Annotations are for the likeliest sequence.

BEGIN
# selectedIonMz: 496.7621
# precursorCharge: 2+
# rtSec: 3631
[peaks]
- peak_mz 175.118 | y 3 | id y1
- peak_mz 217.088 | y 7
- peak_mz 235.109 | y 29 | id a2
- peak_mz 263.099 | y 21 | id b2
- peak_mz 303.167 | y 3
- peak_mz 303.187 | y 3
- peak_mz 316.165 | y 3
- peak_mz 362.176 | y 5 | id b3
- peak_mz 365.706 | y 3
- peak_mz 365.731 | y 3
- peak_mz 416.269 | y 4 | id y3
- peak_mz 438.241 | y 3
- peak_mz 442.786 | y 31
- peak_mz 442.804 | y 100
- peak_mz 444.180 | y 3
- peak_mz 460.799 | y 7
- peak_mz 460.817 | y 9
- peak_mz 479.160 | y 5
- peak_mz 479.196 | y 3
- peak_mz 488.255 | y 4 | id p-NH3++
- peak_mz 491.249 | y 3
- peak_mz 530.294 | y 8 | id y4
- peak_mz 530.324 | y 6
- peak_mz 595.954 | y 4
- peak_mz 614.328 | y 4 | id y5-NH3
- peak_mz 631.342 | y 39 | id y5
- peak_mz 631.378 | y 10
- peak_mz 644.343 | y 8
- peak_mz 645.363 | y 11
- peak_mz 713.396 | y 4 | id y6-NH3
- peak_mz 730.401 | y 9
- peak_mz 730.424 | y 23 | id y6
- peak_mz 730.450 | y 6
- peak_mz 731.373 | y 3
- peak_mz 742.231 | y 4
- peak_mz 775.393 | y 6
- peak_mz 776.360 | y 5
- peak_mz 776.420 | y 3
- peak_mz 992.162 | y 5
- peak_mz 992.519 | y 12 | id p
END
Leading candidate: DFVTNLQR
Assignment confidence: 99%
PTMs: none | Formula: C43H69N13O14 | Theoretical neutral mass: 991.5087 Da | Backbone bonds with an ion: 5 of 7 | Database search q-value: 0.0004 | Species: Fasciola hepatica | Precursor neutral mass: 991.510 Da

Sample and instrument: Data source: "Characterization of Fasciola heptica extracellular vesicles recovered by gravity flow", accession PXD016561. The sample under study is from Fasciola hepatica. Experimental condition: material: extracellular vesicles from excretory-secretory products; time: adult stage, 5 h culture; extract: gravity flow dialysis isolation. Proteins were proteolysed with trypsin.